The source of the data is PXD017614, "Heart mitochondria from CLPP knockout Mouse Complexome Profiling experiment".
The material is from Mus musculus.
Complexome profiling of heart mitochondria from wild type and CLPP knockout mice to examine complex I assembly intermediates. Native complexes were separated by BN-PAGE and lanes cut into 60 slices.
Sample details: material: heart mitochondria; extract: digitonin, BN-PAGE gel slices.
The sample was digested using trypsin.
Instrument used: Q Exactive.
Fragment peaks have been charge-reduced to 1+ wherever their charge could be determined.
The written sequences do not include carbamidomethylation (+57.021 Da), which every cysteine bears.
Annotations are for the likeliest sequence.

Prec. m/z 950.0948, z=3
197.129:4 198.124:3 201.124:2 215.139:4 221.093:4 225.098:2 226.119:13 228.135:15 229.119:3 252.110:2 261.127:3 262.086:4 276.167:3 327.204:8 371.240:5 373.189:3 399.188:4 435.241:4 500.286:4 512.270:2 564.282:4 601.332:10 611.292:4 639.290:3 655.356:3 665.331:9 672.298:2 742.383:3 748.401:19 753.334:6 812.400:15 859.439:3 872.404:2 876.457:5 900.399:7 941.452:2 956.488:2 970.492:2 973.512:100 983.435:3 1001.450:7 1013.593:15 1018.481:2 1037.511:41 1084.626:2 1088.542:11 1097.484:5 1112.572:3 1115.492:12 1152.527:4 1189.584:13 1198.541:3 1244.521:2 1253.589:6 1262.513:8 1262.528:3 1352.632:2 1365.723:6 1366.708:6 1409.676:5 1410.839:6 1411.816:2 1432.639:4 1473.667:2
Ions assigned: 435.241 -> y3 +LM[+15.9949]R, 564.282 -> y4 +E, 665.331 -> y5 +T, 812.400 -> y6 +F, 1037.511 -> y8 +PQ, 1253.589 -> y10 +TD, 1473.667 -> y12 +GY, 229.119 -> b2 +LD, 639.290 -> b5 +WSH, 753.334 -> b6 +N, 900.399 -> b7 +F, 1001.450 -> b8 +T, 1115.492 -> b9 +N, 1262.528 -> b10 +M[+15.9949], 1432.639 -> b12 +LG, 371.240 -> y3-CH4SO, 500.286 -> y4-CH4SO, 601.332 -> y5-CH4SO, 748.401 -> y6-CH4SO, 876.457 -> y7-CH4SO, 973.512 -> y8-CH4SO, 1088.542 -> y9-CH4SO, 1189.584 -> y10-CH4SO, 1409.676 -> y12-CH4SO, 983.435 -> b8-H2O, 1097.484 -> b9-H2O, 1244.521 -> b10-H2O, 201.124 -> a2, 611.292 -> a5, 872.404 -> a7, 373.189 -> int. PQF
Sequence: LDWSHNFTNM[+15.9949]LGYTDPQFTELM[+15.9949]R
Match probability: 0.99
Calculated mass: 2847.2633 Da | Observed mass: 2847.263 Da